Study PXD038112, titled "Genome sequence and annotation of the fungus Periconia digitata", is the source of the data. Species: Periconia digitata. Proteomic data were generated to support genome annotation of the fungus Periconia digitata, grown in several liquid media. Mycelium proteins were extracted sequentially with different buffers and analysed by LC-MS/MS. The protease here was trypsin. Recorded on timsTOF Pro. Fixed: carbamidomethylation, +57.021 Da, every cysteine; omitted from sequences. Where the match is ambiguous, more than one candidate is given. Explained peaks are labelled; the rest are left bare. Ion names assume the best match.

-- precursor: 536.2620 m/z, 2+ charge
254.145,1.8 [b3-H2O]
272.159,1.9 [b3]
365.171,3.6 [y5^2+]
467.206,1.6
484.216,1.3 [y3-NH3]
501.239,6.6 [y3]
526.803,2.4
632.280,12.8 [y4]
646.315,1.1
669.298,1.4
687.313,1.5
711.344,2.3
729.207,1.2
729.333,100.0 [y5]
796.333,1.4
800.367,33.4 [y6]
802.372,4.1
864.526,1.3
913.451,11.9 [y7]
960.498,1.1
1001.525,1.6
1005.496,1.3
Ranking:
1. ASLAPMYYR (prob. 99%)
Modified residues: none
Molecular formula: C49H74N12O13S
Calculated monoisotopic mass: 1070.5219 Da
Mass error: -11.6 ppm
Cleavages seen: 5 of 8
Species: Periconia digitata
Precursor neutral mass: 1070.509 Da
Peptide ends: one end was not made by the enzyme